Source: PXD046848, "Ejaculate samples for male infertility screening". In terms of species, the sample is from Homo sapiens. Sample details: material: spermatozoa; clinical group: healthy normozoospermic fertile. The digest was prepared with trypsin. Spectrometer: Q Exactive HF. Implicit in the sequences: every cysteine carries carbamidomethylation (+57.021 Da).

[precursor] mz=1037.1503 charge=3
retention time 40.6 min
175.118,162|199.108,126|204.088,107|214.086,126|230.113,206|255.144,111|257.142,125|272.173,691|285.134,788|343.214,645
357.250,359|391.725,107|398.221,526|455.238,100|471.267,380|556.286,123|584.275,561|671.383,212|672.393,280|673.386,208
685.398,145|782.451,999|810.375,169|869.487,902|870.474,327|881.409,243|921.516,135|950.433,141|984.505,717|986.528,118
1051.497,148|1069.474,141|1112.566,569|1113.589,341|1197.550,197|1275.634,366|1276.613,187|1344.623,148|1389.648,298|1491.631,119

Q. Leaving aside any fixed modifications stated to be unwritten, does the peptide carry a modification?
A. Yes. To report: oxidation on M13.

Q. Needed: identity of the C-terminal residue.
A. Arginine (R).

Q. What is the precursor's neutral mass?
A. Computed: 3108.429 Da. Method: (m/z − 1.00728) × 3.

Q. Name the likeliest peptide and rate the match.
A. FHLGEPEASTQFM[Oxidation]TQNYQDSPTLQAPR (99%)

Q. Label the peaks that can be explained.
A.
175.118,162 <y1>|199.108,126 <internal-PT>|204.088,107 <n/a>|214.086,126 <n/a>|230.113,206 <internal-TQ>|255.144,111 <y2-NH3>|257.142,125 <a2>|272.173,691 <y2>|285.134,788 <b2>|343.214,645 <y3>
357.250,359 <n/a>|391.725,107 <y7++>|398.221,526 <b3>|455.238,100 <b4>|471.267,380 <y4>|556.286,123 <a5>|584.275,561 <b5>|671.383,212 <n/a>|672.393,280 <n/a>|673.386,208 <n/a>
685.398,145 <y6>|782.451,999 <y7>|810.375,169 <b7>|869.487,902 <y8>|870.474,327 <n/a>|881.409,243 <b8>|921.516,135 <n/a>|950.433,141 <b9-H2O>|984.505,717 <y9>|986.528,118 <n/a>
1051.497,148 <b10-H2O>|1069.474,141 <b10>|1112.566,569 <y10>|1113.589,341 <n/a>|1197.550,197 <b11>|1275.634,366 <y11>|1276.613,187 <n/a>|1344.623,148 <b12>|1389.648,298 <y12>|1491.631,119 <b13>

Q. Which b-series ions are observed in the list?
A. b2, b3, b4, b5, b7, b8, b10, b11, b12 and b13.

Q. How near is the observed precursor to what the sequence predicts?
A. Calculation gives m/z 1037.1488, hence an error of +1.4 ppm.

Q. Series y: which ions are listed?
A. y1, y2, y3, y4, y6, y7, y8, y9, y10, y11 and y12.